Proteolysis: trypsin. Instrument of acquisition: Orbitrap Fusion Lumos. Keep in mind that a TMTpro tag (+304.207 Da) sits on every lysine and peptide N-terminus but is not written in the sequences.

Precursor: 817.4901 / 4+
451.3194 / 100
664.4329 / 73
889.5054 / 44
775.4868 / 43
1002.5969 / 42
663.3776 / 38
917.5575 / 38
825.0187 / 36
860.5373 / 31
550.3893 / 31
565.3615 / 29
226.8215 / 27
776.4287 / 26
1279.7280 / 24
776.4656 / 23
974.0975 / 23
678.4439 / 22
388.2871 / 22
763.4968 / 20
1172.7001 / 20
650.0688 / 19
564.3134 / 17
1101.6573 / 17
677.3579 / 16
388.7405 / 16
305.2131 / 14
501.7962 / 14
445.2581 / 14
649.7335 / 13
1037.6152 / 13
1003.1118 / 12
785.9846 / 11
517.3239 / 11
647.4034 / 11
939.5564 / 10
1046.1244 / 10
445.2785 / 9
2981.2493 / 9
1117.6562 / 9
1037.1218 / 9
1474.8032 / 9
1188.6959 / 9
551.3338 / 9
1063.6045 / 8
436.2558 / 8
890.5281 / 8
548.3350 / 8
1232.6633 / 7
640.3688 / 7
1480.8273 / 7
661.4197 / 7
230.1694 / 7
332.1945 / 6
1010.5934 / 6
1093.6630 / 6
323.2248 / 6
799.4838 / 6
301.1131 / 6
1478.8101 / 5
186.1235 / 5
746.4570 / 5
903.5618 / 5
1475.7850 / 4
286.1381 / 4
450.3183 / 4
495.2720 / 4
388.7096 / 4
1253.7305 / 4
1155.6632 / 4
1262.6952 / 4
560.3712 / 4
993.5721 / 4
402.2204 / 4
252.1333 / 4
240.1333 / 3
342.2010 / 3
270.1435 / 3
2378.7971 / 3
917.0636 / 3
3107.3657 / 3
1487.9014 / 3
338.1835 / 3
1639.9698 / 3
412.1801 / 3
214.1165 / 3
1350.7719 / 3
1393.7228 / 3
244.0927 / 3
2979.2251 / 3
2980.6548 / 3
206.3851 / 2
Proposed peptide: MQVILLDKVANLGSLGDQVNVK
Probability correct: 0.99
Could also be: n/a
Modifications: only the fixed ones; Explained intensity: 54%; Precursor neutral mass: 3265.931 Da; Order not fixed by the main ion series: L5-D7, G16-D17
Ion assignments:
internal VN-CO 186.1235
internal VN 214.1165
internal DQ 244.0927
internal LGD 286.1381
internal GDQ 301.1131
cleaved tag 305.2131
internal LLD 342.2010
b1+ 436.2558
y1+ 451.3194
internal DK 548.3350
y2+ 550.3893
b2+ 564.3134
y3-NH3+ 647.4034
internal LDK 661.4197
b3+ 663.3776
y3+ 664.4329
y4+ 763.4968
b8++ 775.4868
b4+ 776.4656
b9++ 825.0187
b10++ 860.5373
b11++ 917.5575
b12++ 974.0975
b13++ 1002.5969
b14-H2O++ 1037.1218
b14-NH3++ 1037.6152
b14++ 1046.1244
y7+ 1063.6045
b15-H2O++ 1093.6630
b7+ 1117.6562
b17++ 1188.6959
b20-NH3++ 1350.7719